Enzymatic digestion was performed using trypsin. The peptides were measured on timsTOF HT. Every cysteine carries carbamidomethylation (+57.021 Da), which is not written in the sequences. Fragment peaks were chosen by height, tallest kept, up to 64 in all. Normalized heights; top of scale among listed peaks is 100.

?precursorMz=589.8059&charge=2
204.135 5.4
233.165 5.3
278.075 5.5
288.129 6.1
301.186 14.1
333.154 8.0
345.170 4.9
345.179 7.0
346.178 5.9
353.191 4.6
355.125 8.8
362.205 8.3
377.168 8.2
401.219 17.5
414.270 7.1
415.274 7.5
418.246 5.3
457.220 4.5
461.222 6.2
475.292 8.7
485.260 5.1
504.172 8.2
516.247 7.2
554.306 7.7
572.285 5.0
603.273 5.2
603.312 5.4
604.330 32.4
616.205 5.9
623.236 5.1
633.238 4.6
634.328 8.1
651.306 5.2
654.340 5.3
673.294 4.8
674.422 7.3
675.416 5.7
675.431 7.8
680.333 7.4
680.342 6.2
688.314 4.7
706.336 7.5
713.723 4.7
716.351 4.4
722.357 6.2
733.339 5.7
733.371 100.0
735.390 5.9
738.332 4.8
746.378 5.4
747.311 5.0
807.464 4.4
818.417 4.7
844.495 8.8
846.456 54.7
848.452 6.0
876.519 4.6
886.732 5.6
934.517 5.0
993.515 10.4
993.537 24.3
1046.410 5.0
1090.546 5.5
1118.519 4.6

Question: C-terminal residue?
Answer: Lysine, written K.

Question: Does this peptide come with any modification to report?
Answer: Modifications to report: none.

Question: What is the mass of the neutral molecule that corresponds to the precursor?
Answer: It comes to 1177.597 Da, via (m/z − 1.00728) × 2.

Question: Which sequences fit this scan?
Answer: ANFLEELQSK (confidence 99%)

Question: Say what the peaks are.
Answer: y3 at 362.205; y4 at 475.292; y5 at 604.330; y6 at 733.371; y7 at 846.456; y8 at 993.515; b3 at 333.154; y3-17 at 345.179; y6-17 at 716.351; y9-17 at 1090.546; int. LEEL at 485.260

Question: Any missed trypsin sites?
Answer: None.